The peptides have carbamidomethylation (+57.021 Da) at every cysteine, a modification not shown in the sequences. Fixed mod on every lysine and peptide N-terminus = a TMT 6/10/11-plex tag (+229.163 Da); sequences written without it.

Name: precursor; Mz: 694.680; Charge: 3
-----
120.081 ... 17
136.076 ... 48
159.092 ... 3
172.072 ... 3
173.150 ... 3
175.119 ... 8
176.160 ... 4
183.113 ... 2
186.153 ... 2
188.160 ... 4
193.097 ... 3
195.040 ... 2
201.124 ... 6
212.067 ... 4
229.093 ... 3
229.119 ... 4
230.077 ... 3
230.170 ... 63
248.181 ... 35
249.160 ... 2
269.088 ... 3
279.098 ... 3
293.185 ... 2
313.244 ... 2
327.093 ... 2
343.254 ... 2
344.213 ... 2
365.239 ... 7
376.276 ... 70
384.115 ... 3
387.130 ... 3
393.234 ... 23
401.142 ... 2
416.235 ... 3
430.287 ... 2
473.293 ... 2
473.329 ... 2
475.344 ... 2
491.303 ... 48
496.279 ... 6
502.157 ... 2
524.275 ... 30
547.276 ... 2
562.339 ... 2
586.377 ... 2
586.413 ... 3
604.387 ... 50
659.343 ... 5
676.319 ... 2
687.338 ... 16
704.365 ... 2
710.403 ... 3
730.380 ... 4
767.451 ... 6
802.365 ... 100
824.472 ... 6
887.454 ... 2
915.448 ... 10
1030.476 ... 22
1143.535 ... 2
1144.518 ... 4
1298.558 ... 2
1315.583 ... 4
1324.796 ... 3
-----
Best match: YMYDIDNNGYLDK
Assignment confidence: near certain, 99%
Modified residues: only the fixed ones
Formula: C88[13C]8H142N18[15N]2O29S
Intensity explained: 79%
Bond coverage: 12 of 12
Precursor neutral mass: 2081.018 Da
Residues whose order the peaks leave open: none
Fragment annotation: [(136.076, "immonium Y"), (172.072, "int(NG)"), (201.124, "int(DI-CO)"), (229.093, "int(NN)"), (229.119, "int(DI)"), (230.077, "int(DN)"), (230.170, "whole tag"), (279.098, "int(YD)"), (365.239, "a(1)"), (376.276, "y(1)"), (393.234, "b(1)"), (401.142, "int(DNNG)"), (473.293, "y(2)-H2O"), (491.303, "y(2)"), (496.279, "a(2)"), (524.275, "b(2)"), (586.377, "y(3)-H2O"), (604.387, "y(3)"), (659.343, "a(3)"), (687.338, "b(3)"), (767.451, "y(4)"), (802.365, "b(4)"), (824.472, "y(5)"), (887.454, "a(5)"), (915.448, "b(5)"), (1030.476, "b(6)"), (1144.518, "b(7)"), (1298.558, "b(9)-NH3"), (1315.583, "b(9)")]

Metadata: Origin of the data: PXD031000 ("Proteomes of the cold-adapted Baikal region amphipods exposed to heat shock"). The sample: organism: Eulimnogammarus cyaneus; material: whole body; mixed conditions: heat shock (24.6 °C, 24 h), control 6 °C before and after exposition, pooled reference. The digesting enzyme was trypsin. Measurements were performed with Q Exactive as the instrument. Fragments with a clear isotope pattern were recalculated as singly charged ions.